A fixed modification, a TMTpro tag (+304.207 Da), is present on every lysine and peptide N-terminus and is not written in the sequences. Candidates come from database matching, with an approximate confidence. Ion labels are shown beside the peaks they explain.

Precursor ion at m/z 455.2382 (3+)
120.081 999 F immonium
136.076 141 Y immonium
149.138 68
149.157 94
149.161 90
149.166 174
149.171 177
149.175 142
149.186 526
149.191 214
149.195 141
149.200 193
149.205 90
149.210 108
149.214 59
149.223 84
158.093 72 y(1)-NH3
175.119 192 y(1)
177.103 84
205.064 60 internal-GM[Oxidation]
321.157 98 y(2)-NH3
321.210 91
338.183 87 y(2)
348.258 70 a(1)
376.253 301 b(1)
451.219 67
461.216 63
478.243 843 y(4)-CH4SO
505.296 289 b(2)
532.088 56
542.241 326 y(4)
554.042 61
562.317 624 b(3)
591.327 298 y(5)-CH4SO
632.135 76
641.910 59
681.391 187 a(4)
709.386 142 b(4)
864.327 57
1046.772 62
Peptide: AEGFLGM[Oxidation]YR
How sure: very high
Chemical formula: C55[13C]7H95N13[15N]2O17S | Precursor mass error: +0.1 ppm | Explained intensity: 62% | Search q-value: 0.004 | From protein: Mitochondrial glutamate carrier 2 (Slc25a18, Q9DB41) | Position in protein: 63-71 | Measured neutral mass: 1362.693 Da | Order not shown by the fragments: G6-M7

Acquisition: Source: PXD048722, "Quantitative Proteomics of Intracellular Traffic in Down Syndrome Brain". The sample was obtained from Mus musculus. Sample details: strain: Ts65Dn x B6C3F1 offspring; material: cerebral cortex synaptic fraction; extract: Triton-insoluble synaptic fraction. Cleaved with trypsin. The mass spectrometer was Orbitrap Fusion.